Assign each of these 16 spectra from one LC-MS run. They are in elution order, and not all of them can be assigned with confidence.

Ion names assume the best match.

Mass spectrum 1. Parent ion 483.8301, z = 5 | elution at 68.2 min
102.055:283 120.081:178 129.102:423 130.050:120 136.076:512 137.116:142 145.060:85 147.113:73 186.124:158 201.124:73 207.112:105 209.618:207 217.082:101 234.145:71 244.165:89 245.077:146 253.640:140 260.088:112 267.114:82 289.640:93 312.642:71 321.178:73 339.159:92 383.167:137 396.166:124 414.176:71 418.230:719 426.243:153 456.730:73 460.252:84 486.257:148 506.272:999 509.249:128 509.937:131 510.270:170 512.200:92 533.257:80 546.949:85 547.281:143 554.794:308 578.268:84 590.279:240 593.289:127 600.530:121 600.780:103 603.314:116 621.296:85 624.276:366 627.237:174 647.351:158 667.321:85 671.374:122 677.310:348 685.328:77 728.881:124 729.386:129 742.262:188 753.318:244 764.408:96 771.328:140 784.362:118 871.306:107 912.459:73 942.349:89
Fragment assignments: [(102.055, "imm. E"), (120.081, "imm. F"), (136.076, "imm. Y"), (253.640, "y4++"), (383.167, "b3-NH3"), (456.730, "y7++"), (486.257, "y12+++"), (506.272, "y4"), (509.937, "y13+++"), (510.270, "y13+++ M+1"), (554.794, "y9++"), (603.314, "int(PVKYD)"), (621.296, "y5"), (627.237, "b5-NH3"), (647.351, "y11++"), (728.881, "y12++"), (729.386, "y12++ M+1"), (742.262, "b6-NH3"), (764.408, "y13++"), (784.362, "y6"), (871.306, "b7-NH3"), (912.459, "y7"), (942.349, "b8-NH3")]
Call: QRDEDDEAYGKPVKYDPSFR, probability 0.90
Mods: none | Order not shown by the fragments: Q1-E7, G10-K11, P12-V13, P17-R20

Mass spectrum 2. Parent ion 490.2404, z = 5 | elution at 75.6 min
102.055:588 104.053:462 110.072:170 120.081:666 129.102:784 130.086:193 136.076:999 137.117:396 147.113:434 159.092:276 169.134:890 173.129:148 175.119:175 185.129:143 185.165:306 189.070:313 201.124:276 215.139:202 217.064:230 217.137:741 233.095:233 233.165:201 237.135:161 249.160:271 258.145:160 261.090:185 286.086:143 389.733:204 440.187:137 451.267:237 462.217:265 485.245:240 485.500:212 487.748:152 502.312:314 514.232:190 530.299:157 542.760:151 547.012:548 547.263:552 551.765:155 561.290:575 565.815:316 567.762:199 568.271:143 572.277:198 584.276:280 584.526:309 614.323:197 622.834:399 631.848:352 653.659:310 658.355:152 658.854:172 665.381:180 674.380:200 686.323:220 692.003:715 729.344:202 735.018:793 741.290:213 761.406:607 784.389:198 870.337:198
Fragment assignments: [(102.055, "imm. E"), (104.053, "imm. M"), (129.102, "y1-H2O"), (130.086, "y1-NH3"), (147.113, "y1"), (159.092, "imm. W"), (217.137, "a2"), (258.145, "y2-H2O"), (530.299, "y8++"), (565.815, "y9++"), (614.323, "y10-NH3++"), (622.834, "y10++"), (653.659, "y16+++"), (658.355, "y11++"), (658.854, "y11++ M+1"), (674.380, "y5"), (692.003, "y17+++"), (735.018, "y18+++")]
Call: LMEN[+0.9840]GRWDEANAEKQRLEEK, probability 0.90
Mods: deamidation on N4 | Order not shown by the fragments: L1-M2, G5-E9, E13-Q15, R16-E19

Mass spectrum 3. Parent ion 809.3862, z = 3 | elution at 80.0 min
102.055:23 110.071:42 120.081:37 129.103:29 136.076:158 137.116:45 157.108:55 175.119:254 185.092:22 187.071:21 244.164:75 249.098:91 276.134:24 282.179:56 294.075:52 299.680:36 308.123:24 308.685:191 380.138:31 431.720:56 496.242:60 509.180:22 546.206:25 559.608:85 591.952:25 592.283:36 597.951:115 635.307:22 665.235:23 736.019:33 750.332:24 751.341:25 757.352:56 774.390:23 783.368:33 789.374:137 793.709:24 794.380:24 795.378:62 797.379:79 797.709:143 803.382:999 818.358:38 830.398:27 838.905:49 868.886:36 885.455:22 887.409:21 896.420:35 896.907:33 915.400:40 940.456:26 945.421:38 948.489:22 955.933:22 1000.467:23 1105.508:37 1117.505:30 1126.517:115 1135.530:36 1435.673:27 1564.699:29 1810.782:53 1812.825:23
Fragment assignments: [(102.055, "imm. E"), (136.076, "imm. Y"), (157.108, "y1-H2O"), (175.119, "y1"), (244.164, "y3++"), (299.680, "y4-H2O++"), (308.123, "b3"), (308.685, "y4++"), (431.720, "y6++"), (496.242, "y7++"), (635.307, "b6"), (736.019, "y18+++"), (750.332, "b7"), (774.390, "y12++"), (803.382, "parent-H2O+++"), (830.398, "y13-NH3++"), (838.905, "y13++"), (887.409, "y14-H2O++"), (896.420, "y14++"), (945.421, "y15-NH3++"), (1117.505, "b19-H2O++"), (1126.517, "b19++"), (1435.673, "b13"), (1564.699, "b14"), (1810.782, "b16")]
Call: YGSIVDDERLSAEEMDERRR, probability 0.90
Mods: none | Order not shown by the fragments: Y1-G2, I4-D6, R9-E13, M15-D16

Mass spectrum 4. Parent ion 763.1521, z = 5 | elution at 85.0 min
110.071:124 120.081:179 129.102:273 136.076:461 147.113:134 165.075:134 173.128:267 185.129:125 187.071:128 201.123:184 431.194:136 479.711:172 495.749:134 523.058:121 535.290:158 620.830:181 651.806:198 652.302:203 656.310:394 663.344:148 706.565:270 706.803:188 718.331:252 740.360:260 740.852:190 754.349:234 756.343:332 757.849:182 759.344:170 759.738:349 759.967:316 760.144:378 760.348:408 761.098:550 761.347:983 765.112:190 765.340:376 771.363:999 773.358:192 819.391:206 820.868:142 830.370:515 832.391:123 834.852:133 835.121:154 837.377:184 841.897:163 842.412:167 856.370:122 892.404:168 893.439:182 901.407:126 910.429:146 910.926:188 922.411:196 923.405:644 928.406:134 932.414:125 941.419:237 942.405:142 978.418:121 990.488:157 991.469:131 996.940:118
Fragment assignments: [(110.071, "imm. H"), (120.081, "imm. F"), (129.102, "y1-H2O"), (136.076, "imm. Y"), (147.113, "y1"), (187.071, "int(DA)"), (201.123, "y2-NH3"), (495.749, "y9++"), (535.290, "y5"), (651.806, "b10++"), (652.302, "b10++ M+1"), (656.310, "y17+++"), (663.344, "y6"), (718.331, "y19+++"), (759.738, "parent-NH3^5"), (771.363, "b6"), (830.370, "b15++"), (837.377, "y24+++"), (841.897, "y15++"), (893.439, "y8"), (910.429, "y16++"), (910.926, "y16++ M+1"), (922.411, "b24+++"), (923.405, "b17++"), (941.419, "b25+++"), (990.488, "y9"), (996.940, "b18++")]
Call: RQEEIDYRPDGGAGDADFHYRGQMGPTEQGPYAK, probability 0.90
Mods: none | Order not shown by the fragments: R1-D6, Y7-D10, G11-D15, A16-D17, Y20-M24, T27-E28, G30-A33

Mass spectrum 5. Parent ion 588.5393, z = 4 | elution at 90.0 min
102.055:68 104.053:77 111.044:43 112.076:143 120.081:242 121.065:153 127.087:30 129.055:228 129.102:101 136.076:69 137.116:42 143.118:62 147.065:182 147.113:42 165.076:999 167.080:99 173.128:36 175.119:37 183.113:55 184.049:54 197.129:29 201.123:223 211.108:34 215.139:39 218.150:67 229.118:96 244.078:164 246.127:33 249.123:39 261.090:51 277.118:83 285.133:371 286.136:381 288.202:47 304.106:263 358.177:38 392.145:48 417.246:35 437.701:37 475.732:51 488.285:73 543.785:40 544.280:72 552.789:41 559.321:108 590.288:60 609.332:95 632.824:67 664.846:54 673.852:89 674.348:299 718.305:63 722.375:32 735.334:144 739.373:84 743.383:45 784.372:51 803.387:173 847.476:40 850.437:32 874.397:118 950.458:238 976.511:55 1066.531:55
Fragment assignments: [(102.055, "imm. E"), (104.053, "imm. M"), (129.102, "y1-H2O"), (147.113, "y1"), (201.123, "y2-NH3"), (218.150, "y2"), (437.701, "b7++"), (543.785, "y9-H2O++"), (544.280, "y9-NH3++"), (552.789, "y9++"), (609.332, "y10++"), (664.846, "y11-H2O++"), (673.852, "y11++"), (739.373, "y12++"), (847.476, "y7"), (874.397, "b7"), (976.511, "y8")]
Call: [+42.0106]-AMKDEEKMELQEMQLKEAK, probability 0.45; alternatively [+42.0106]-AMKDEEKMEIQEMQLKEAK, probability 0.45
Leucine and isoleucine cannot be told apart here.

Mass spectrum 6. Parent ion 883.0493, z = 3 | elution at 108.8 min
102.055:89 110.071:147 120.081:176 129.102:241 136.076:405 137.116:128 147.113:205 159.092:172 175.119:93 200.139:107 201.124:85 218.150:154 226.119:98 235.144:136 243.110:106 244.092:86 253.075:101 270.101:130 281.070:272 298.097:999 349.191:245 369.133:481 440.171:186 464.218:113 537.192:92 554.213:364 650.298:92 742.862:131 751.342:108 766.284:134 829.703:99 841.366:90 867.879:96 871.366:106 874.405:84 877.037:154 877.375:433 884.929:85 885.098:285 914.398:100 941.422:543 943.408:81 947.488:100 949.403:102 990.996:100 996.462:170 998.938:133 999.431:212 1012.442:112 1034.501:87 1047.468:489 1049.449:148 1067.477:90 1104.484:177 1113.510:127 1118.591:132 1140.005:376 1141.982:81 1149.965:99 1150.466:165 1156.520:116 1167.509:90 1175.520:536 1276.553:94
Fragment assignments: [(110.071, "imm. H"), (129.102, "y1-H2O"), (136.076, "imm. Y"), (147.113, "y1"), (159.092, "imm. W"), (200.139, "y2-H2O"), (201.124, "y2-NH3"), (218.150, "y2"), (243.110, "int(GGQ)"), (270.101, "a2"), (298.097, "b2"), (349.191, "y3"), (369.133, "b3"), (440.171, "b4"), (464.218, "y4"), (537.192, "b5-NH3"), (554.213, "b5"), (650.298, "y5"), (751.342, "y6"), (829.703, "y21+++"), (877.037, "parent-H2O+++"), (877.375, "parent-NH3+++"), (914.398, "y7"), (941.422, "y15++"), (998.938, "y16++"), (999.431, "b17++"), (1047.468, "y17++"), (1104.484, "y18++"), (1140.005, "y19++"), (1149.965, "b19++"), (1150.466, "b19++ M+1"), (1156.520, "y10"), (1175.520, "y20++")]
Call: C[+57.0215]HAANPN[+0.9840]GRYYWGGQYTWDMAK, probability 0.99
Mods: carbamidomethylation on C1 and deamidation on N7 | Order not shown by the fragments: G8-W12, G13-Q15

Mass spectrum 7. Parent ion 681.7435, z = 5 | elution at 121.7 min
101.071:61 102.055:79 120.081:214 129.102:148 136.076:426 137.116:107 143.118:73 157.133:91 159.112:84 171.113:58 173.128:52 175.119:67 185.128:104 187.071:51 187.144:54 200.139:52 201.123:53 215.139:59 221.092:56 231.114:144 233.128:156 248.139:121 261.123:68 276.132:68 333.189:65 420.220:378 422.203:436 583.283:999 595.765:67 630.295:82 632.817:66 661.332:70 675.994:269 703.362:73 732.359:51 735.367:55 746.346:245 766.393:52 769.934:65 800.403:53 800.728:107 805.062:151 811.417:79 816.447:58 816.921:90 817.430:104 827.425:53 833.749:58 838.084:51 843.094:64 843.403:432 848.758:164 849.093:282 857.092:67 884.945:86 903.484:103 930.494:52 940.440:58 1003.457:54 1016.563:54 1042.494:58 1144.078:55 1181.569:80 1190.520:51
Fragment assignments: [(101.071, "a1"), (102.055, "imm. E"), (120.081, "imm. F"), (136.076, "imm. Y"), (157.133, "int(AL-CO)"), (175.119, "y1"), (185.128, "int(AL)"), (187.071, "int(AD)"), (233.128, "int(PY-CO)"), (248.139, "a2"), (261.123, "int(PY)"), (276.132, "b2"), (333.189, "y3"), (420.220, "y4"), (422.203, "y7++"), (583.283, "y5"), (630.295, "b12-H2O++"), (735.367, "b14-H2O++"), (746.346, "y6"), (843.403, "y7")]
Call: QFSSADEAALKEPIIKKFEEEGNPYYSSAR, probability 0.60

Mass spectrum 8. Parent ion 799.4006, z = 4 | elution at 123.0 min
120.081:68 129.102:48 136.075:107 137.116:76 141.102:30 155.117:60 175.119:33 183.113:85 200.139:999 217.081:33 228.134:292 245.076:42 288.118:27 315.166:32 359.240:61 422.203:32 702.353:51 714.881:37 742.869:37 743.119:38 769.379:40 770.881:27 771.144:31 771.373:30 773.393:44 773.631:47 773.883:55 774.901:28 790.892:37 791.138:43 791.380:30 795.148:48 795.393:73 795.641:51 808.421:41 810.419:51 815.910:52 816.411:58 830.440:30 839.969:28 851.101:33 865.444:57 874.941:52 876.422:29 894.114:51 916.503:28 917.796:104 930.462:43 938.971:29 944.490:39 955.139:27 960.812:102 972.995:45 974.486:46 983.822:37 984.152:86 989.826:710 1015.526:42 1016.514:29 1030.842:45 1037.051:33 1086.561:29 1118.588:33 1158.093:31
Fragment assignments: [(136.075, "imm. Y"), (175.119, "y1"), (200.139, "a2"), (217.081, "int(SE)"), (228.134, "b2"), (288.118, "int(SEA)"), (315.166, "b3"), (359.240, "y3"), (702.353, "y6"), (714.881, "y13++"), (773.883, "b13-H2O++"), (795.148, "parent-NH3++++"), (795.393, "parent-NH3++++ M+1"), (795.641, "parent-NH3++++ M+2"), (815.910, "y15++"), (816.411, "y15++ M+1"), (830.440, "y7"), (851.101, "y22+++"), (865.444, "y16++"), (894.114, "y23+++"), (917.796, "y24+++"), (944.490, "y8"), (960.812, "y25+++"), (989.826, "y26+++"), (1015.526, "y9"), (1037.051, "y19++"), (1086.561, "y10"), (1118.588, "y20++")]
Call: NISEAEEWYKSKVSDLTQAANKNNDALR, probability 0.99
Mods: none | Order not shown by the fragments: N1-I2, E7-W8, K10-K12, S14-D15, L16-Q18, N23-D25, A26-L27

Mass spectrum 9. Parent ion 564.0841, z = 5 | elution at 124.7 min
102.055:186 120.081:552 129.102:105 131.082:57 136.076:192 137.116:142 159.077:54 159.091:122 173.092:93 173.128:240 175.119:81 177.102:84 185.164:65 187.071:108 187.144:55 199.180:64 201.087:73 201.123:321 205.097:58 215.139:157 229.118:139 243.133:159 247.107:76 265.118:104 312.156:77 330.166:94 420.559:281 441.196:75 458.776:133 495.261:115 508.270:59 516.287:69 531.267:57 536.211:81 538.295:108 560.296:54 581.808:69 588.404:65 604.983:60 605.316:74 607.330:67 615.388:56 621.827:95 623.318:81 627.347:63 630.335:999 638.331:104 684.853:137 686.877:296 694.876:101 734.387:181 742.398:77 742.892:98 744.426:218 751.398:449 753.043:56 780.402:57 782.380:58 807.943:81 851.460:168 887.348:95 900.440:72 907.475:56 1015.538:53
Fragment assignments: [(102.055, "a1"), (120.081, "imm. F"), (136.076, "imm. Y"), (159.077, "int(GE-CO)"), (173.128, "int(SI-CO)"), (175.119, "y1"), (177.102, "int(FG-CO)"), (187.071, "int(GE)"), (201.123, "int(SI)"), (205.097, "int(FG)"), (215.139, "int(IE-CO)"), (229.118, "int(EV)"), (243.133, "int(IE)"), (265.118, "a2"), (312.156, "int(ESI-H2O)"), (330.166, "int(ESI)"), (420.559, "y10+++"), (458.776, "y7++"), (516.287, "y8++"), (536.211, "b5-H2O"), (581.808, "y9++"), (621.827, "y10-NH3++"), (630.335, "y10++"), (686.877, "y11++"), (742.398, "y12-H2O++"), (742.892, "y12-NH3++"), (751.398, "y12++"), (807.943, "y13++"), (851.460, "y14++"), (887.348, "b8")]
Call: EYFGGFGEVESIELPMDNKTNKRR, probability 0.90
Mods: none | Order not shown by the fragments: E1-E8, V9-E10, N18-R23

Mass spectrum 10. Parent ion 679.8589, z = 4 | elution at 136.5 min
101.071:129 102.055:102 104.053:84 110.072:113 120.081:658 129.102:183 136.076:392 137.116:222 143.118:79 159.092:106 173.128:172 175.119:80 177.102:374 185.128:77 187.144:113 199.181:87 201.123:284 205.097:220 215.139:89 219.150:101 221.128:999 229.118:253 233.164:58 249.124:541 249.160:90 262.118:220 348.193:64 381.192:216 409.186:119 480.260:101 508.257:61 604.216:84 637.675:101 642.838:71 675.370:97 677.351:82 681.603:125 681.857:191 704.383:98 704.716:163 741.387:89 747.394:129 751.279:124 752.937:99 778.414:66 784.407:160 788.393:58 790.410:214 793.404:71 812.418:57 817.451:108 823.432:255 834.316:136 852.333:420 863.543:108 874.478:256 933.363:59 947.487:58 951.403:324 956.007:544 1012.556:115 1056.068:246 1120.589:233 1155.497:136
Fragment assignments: [(101.071, "imm. Q"), (102.055, "imm. E"), (120.081, "imm. F"), (136.076, "imm. Y"), (173.128, "int(SI-CO)"), (175.119, "y1"), (201.123, "int(SI)"), (221.128, "a2"), (229.118, "int(VE)"), (249.124, "b2"), (348.193, "b3"), (637.675, "y15+++"), (675.370, "y16+++"), (704.383, "y17+++"), (704.716, "y17+++ M+1"), (747.394, "y18+++"), (752.937, "y12++"), (790.410, "y19+++"), (817.451, "y13++"), (823.432, "y20+++"), (874.478, "y14++"), (956.007, "y15++"), (1012.556, "y16++"), (1056.068, "y17++"), (1120.589, "y18++")]
Call: TFVEESIYNEFLERTVEKAKQR, probability 0.90
Mods: none | Order not shown by the fragments: T1-F2, F11-Q21

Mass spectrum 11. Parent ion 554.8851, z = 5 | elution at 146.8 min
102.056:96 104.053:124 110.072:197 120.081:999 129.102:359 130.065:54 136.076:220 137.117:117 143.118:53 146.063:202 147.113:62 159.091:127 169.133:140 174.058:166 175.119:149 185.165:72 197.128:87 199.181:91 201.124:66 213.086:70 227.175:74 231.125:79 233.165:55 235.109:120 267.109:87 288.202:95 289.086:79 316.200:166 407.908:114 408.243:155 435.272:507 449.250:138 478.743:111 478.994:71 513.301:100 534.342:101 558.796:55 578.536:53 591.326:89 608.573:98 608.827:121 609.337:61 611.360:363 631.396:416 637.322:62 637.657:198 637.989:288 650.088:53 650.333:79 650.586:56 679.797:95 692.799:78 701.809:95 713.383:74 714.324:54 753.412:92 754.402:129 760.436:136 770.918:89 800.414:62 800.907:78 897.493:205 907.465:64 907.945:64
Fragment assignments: [(102.056, "imm. E"), (104.053, "imm. M"), (110.072, "imm. H"), (120.081, "imm. F"), (146.063, "a1"), (159.091, "imm. W"), (169.133, "int(PV-CO)"), (174.058, "b1"), (175.119, "y1"), (197.128, "int(PV)"), (267.109, "int(EH)"), (288.202, "y2"), (289.086, "b2"), (316.200, "y5++"), (407.908, "y10+++"), (408.243, "y10+++ M+1"), (435.272, "y3"), (449.250, "y7++"), (513.301, "y8++"), (534.342, "y4"), (591.326, "int(PVKHE)"), (611.360, "y10++"), (631.396, "y5"), (692.799, "b11-H2O++"), (701.809, "b11++"), (760.436, "y6"), (770.918, "y13++"), (897.493, "y7")]
Call: [+42.0106]-MDFKIEHTWDGFPVKHEPVFIR, probability 0.99
Mods: acetylation on the N-terminus | Order not shown by the fragments: F3-W9, D10-G11, P13-V14

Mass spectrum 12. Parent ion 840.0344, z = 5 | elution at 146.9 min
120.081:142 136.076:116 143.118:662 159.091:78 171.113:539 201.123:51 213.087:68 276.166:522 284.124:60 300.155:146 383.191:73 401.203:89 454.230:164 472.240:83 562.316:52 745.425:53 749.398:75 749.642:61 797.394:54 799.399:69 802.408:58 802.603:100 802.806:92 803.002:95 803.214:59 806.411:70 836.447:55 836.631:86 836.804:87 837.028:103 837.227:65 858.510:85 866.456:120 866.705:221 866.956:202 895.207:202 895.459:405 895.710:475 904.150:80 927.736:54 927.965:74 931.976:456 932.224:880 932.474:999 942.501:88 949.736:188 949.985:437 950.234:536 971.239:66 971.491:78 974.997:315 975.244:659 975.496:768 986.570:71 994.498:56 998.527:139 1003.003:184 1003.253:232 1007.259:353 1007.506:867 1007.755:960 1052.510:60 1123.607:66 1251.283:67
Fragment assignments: [(120.081, "imm. F"), (143.118, "a2"), (171.113, "b2"), (276.166, "y2"), (284.124, "int(PAD)"), (300.155, "b3"), (383.191, "b4-H2O"), (401.203, "b4"), (454.230, "b5-H2O"), (472.240, "b5"), (562.316, "y9++"), (745.425, "y6"), (836.631, "parent-NH3^5"), (858.510, "y7"), (904.150, "y24+++"), (942.501, "y25+++"), (986.570, "y8"), (998.527, "y27+++")]
Call: AVETAFN[+0.9840]GRQQPADAAARPGVHETLNEIQHQLQLLDTR, probability 0.35; alternatively AVETAFNGRQQPADAAARPGVHETLNEIQHQLQLLDTR isolated at M+1, probability 0.15; alternatively AVETAFNGRQQPADAAARPGVHETLN[+0.9840]EIQHQLQLLDTR, probability 0.15; alternatively AVETAFNGRQQPADAAARPGVHETLNEIQ[+0.9840]HQLQLLDTR, probability 0.10

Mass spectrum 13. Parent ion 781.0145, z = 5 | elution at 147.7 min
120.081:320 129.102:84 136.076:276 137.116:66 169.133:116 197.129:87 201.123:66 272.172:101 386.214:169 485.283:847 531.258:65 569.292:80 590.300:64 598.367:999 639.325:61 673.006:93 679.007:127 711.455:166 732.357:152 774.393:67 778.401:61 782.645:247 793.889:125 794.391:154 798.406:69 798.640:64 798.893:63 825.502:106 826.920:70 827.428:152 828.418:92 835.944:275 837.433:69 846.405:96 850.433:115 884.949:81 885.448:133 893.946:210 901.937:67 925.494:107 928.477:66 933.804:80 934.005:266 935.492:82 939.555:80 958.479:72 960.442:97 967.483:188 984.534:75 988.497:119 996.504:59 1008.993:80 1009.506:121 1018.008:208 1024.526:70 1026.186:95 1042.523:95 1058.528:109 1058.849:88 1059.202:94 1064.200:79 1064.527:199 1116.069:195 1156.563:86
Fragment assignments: [(120.081, "imm. F"), (136.076, "imm. Y"), (169.133, "int(PV-CO)"), (197.129, "int(PV)"), (201.123, "int(LS)"), (272.172, "y2"), (386.214, "y3"), (485.283, "y4"), (569.292, "int(PKDDL)"), (598.367, "y5"), (679.007, "b18+++"), (711.455, "y6"), (732.357, "int(PKDDLY)"), (774.393, "b7"), (793.889, "b14++"), (794.391, "b14++ M+1"), (825.502, "y7"), (827.428, "y14-NH3++"), (835.944, "y14++"), (850.433, "b15++"), (884.949, "b16-H2O++"), (885.448, "b16-NH3++"), (893.946, "b16++"), (925.494, "y16-NH3++"), (933.804, "b25+++"), (934.005, "y16++"), (958.479, "b17-H2O++"), (967.483, "b17++"), (984.534, "y17++"), (1008.993, "b18-H2O++"), (1009.506, "b18-NH3++"), (1018.008, "b18++"), (1024.526, "b9"), (1026.186, "b27+++"), (1064.200, "b28+++"), (1064.527, "b28+++ M+1"), (1116.069, "b20++")]
Call: RLSSLGC[+57.0215]HLKDFGDLSFTPVPKDDLYNNLIVNPR, probability 0.90
Mods: carbamidomethylation on C7 | Order not shown by the fragments: R1-C7, H8-L9, K10-D14, P19-V20, P21-L25, Y26-N27, P33-R34

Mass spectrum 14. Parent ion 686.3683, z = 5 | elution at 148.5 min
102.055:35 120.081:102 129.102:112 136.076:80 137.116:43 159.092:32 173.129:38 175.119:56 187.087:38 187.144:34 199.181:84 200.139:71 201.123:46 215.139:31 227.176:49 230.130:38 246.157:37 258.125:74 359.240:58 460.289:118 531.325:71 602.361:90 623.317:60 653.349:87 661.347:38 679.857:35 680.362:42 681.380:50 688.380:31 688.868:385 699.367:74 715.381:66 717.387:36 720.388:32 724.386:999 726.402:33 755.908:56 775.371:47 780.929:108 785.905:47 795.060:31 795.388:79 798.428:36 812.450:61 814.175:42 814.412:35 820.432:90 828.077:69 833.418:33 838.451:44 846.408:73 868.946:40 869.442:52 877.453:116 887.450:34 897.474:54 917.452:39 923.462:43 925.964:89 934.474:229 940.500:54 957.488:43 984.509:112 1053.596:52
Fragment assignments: [(102.055, "imm. E"), (120.081, "imm. F"), (175.119, "y1"), (187.144, "int(TL-CO)"), (200.139, "b2"), (215.139, "int(TL)"), (246.157, "y2"), (359.240, "y3"), (460.289, "y4"), (531.325, "y5"), (602.361, "y6"), (623.317, "b16+++"), (653.349, "y12++"), (679.857, "y13-H2O++"), (680.362, "y13-H2O++ M+1"), (688.868, "y13++"), (699.367, "b6"), (715.381, "y14-H2O++"), (717.387, "y7"), (720.388, "b12++"), (724.386, "y14++"), (755.908, "b13++"), (780.929, "y15++"), (812.450, "b7"), (820.432, "b14++"), (868.946, "b15-NH3++"), (869.442, "b15-NH3++ M+1"), (877.453, "b15++"), (925.964, "b16-NH3++"), (934.474, "b16++"), (984.509, "y10-H2O"), (1053.596, "b9")]
Call: AKLQEEIQLKEEAENNLAAFRADVDAATLAR, probability 0.99
Mods: none | Order not shown by the fragments: A1-K2, L3-E6, Q8-L9, K10-E12, F20-V24

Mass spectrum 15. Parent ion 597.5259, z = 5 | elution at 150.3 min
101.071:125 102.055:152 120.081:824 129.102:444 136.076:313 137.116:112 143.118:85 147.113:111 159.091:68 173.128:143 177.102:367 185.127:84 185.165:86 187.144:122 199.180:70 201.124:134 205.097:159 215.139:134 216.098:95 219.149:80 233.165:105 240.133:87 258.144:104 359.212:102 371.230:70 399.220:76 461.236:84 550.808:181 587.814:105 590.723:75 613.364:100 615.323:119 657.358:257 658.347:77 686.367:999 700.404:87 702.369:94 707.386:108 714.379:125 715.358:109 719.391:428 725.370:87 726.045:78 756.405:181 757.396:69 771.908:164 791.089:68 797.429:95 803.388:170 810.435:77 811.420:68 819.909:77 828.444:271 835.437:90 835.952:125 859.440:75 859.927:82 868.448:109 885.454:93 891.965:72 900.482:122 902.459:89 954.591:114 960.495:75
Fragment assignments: [(101.071, "imm. Q"), (102.055, "imm. E"), (129.102, "y1-H2O"), (147.113, "y1"), (258.144, "y2-NH3"), (371.230, "b3"), (550.808, "y9++"), (613.364, "b5"), (615.323, "y10++"), (657.358, "b12++"), (686.367, "y18+++"), (702.369, "y6"), (707.386, "y12++"), (719.391, "y19+++"), (771.908, "y13++"), (791.089, "y21+++"), (810.435, "b7-H2O"), (811.420, "b7-NH3"), (828.444, "b7"), (835.952, "y14++"), (891.965, "y15-NH3++"), (900.482, "y15++")]
Call: LKELESQVSGLEKEAIELREAVEQQK, probability 0.90
Mods: none | Order not shown by the fragments: L1-E3, L4-E5, S6-Q7, S9-L11, A15-I16, L18-E20, A21-Q25

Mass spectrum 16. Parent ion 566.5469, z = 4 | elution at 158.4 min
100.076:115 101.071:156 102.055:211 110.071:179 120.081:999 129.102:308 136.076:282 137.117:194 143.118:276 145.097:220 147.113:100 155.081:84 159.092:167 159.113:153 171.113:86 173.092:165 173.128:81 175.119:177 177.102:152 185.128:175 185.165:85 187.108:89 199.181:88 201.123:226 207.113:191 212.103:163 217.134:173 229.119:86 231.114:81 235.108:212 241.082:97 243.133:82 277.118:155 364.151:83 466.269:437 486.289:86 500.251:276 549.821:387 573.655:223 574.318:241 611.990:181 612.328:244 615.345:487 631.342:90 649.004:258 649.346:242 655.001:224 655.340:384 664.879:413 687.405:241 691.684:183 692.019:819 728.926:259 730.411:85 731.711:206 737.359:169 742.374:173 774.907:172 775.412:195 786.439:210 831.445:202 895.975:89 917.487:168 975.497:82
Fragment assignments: [(101.071, "imm. Q"), (102.055, "imm. E"), (120.081, "imm. F"), (145.097, "a2"), (155.081, "b2-H2O"), (173.092, "b2"), (175.119, "y1"), (486.289, "y12+++"), (549.821, "y9++"), (573.655, "y14+++"), (611.990, "y15+++"), (612.328, "y15+++ M+1"), (615.345, "y10++"), (664.879, "y11++"), (728.926, "y12++"), (737.359, "b13-H2O++"), (786.439, "y13++"), (917.487, "y15++")]
Call: ATQEDFDKVMQVVREQLAR, probability 0.99
Mods: none | Order not shown by the fragments: A1-T2, Q3-E4, Q11-A18

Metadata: Sampled organism(s): Homo sapiens. Digestion protease: trypsin. Frag. method: HCD.